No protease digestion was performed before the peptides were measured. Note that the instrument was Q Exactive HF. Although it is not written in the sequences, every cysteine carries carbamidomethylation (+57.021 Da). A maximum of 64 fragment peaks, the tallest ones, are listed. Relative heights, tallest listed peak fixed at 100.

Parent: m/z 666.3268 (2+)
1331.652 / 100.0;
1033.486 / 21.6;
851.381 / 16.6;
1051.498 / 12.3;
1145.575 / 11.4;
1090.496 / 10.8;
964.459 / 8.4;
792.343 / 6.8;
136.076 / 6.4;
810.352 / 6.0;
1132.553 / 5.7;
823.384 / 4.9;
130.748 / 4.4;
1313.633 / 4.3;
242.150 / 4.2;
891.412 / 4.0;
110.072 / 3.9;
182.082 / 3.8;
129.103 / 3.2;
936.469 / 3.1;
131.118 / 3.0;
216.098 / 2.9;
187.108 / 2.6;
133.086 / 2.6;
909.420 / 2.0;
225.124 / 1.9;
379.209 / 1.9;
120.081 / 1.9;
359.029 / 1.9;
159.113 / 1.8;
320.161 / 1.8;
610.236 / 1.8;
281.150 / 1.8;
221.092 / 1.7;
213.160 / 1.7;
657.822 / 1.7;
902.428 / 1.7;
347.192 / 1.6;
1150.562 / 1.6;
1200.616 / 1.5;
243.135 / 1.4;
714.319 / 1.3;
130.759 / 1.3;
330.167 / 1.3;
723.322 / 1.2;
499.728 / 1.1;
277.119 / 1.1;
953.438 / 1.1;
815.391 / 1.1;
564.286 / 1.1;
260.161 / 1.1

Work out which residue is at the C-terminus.
Y = tyrosine.

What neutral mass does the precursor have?
1330.639 Da, calculated as (m/z − 1.00728) × 2.

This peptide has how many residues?
11 residues long.

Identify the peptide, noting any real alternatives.
* LQHDYGHLSVY: highly likely

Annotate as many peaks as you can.
110.072 is immonium H; 136.076 is immonium Y; 182.082 is y1; 225.124 is b2-NH3; 242.150 is b2; 281.150 is y2; 379.209 is b3; 714.319 is b6; 823.384 is a7; 851.381 is b7; 936.469 is a8; 953.438 is y8; 964.459 is b8; 1033.486 is b9-H2O; 1051.498 is b9; 1090.496 is y9; 1132.553 is b10-H2O; 1150.562 is b10

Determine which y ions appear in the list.
y1, y2, y8 and y9.

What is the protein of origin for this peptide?
Acyl-CoA 6-desaturase (FADS2, O95864), residues 178 to 188.